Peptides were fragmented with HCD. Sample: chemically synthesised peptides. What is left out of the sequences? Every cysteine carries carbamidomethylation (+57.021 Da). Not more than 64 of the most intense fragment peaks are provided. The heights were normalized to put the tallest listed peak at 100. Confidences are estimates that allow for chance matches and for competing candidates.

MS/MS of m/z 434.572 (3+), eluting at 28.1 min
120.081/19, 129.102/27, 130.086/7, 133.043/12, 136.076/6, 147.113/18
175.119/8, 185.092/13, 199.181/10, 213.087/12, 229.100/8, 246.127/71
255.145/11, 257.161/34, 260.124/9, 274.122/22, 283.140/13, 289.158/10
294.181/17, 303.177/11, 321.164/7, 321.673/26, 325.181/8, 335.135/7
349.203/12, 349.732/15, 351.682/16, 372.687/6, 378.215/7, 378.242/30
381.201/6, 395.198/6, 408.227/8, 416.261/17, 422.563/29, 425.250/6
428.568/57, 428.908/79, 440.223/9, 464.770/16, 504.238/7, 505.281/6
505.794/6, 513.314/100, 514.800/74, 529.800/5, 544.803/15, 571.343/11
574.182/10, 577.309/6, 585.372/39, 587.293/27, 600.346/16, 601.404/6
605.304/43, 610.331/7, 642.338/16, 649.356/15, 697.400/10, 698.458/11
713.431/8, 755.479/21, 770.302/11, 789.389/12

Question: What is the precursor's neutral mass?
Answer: 1300.694 Da, obtained as 3 × (m/z − 1.00728).

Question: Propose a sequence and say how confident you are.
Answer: CLCIGPGVKAVK
Match probability: 99%
Close rivals: nothing close

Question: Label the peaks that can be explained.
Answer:
mz,ion
514.800,y10 2+
246.127,a2
428.568,parent-H2O 3+
378.242,y8 2+
129.102,y1-H2O
274.122,b2
755.479,y8
147.113,y1
349.732,y7 2+
133.043,a1
698.458,y7
571.343,y11 2+
130.086,y1-NH3
601.404,y6

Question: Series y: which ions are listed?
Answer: y1, y6, y7, y8, y10 and y11.

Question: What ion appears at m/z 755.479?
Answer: Peak at m/z 755.479, assigned y8: the last 8 residues (GPGVKAVK), charge 1+.

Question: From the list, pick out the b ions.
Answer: b2.